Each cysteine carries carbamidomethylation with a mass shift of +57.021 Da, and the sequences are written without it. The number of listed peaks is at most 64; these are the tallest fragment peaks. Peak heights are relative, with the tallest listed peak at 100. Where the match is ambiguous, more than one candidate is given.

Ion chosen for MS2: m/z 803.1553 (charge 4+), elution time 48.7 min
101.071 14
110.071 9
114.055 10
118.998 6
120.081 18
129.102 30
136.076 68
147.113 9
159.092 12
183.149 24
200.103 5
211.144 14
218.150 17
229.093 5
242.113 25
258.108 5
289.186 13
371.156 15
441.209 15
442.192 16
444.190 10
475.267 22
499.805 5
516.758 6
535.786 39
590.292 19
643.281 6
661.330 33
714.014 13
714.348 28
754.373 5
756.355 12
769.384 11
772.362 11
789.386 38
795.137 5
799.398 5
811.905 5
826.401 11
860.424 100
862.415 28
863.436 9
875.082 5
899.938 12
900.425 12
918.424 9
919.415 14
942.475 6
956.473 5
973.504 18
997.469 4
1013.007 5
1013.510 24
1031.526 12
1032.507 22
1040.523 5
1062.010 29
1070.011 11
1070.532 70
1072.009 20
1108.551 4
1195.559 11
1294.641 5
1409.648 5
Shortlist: {"(+43.01)-AQQAADKYLYVDKNFINNPLAQADWAAK": "very high, 99%"}
Chemical formula: C145H217N39O44
Theoretical neutral mass: 3208.5942 Da
Error: -0.6 ppm
Explained intensity: 76%
Protein: Myosin-9 (MYH9, P35579)
Position in protein: 2-29
Observed mass: 3208.592 Da
What each peak is: 101.071: imm. Q, 120.081: imm. F, 129.102: y1-H2O, 136.076: imm. Y, 147.113: y1, 159.092: imm. W, 183.149: int. PL-CO, 200.103: int. QA, 211.144: int. PL, 218.150: y2, 229.093: int. NN, 258.108: int. AAD, 289.186: y3, 444.190: int. ADWA, 475.267: y4, 516.758: b9++, 535.786: y10++, 590.292: y5, 661.330: y6, 714.014: b18+++, 714.348: b18+++ isotope, 756.355: b7, 769.384: b13++, 772.362: y7-NH3, 789.386: y7, 826.401: b14++, 860.424: y8, 899.938: b15++, 919.415: b8, 956.473: b16++, 973.504: y9, 1013.510: b17++, 1032.507: b9, 1062.010: b18-NH3++, 1070.532: b18++, 1195.559: b10, 1294.641: b11, 1409.648: b12

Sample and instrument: organism=Homo sapiens. The digesting enzyme was trypsin. Peptide fragmentation: HCD.